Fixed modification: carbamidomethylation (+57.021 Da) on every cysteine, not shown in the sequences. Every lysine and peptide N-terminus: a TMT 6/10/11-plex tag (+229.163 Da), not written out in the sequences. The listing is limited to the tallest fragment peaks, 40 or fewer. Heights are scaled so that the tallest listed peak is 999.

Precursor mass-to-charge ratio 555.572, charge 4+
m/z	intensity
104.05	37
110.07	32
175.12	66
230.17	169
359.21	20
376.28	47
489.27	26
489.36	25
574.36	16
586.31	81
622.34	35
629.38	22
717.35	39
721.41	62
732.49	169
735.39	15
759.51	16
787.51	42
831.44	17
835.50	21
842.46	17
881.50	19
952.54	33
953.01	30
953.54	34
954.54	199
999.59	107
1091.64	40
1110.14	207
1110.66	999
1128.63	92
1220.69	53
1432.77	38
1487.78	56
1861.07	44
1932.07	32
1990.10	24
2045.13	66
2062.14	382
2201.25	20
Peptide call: EAKPDELMDSKLR
Probability correct: 99%
Modifications: only the fixed ones
Formula: C88[13C]12H170N21[15N]3O29S
Explained intensity: 35%
Cleavages seen: 7 of 12
Organism: Homo sapiens
Precursor neutral mass: 2218.259 Da
Stretches of unproven order: A2-K3, P4-D5, L7-D9, S10-K11
Identified fragments: imm. M 104.05; y1 175.12; tag ion 230.17; b1 359.21; y4 732.49; b9-H2O++ 735.39; a3 759.51; b3 787.51; b5 999.59; y7 1091.64; precursor++ 1110.14; b6 1128.63; y8 1220.69; y10 1432.77; b9 1487.78; y12 1861.07; b11 1932.07

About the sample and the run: Material from Homo sapiens was analysed. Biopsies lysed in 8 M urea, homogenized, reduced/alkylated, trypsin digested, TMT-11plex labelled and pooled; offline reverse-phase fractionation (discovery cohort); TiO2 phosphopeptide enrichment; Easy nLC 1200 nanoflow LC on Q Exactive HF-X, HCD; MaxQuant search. The sample was digested using trypsin. The instrument used was Q Exactive HF-X. The software merged each recognised isotope cluster into one peak at charge 1.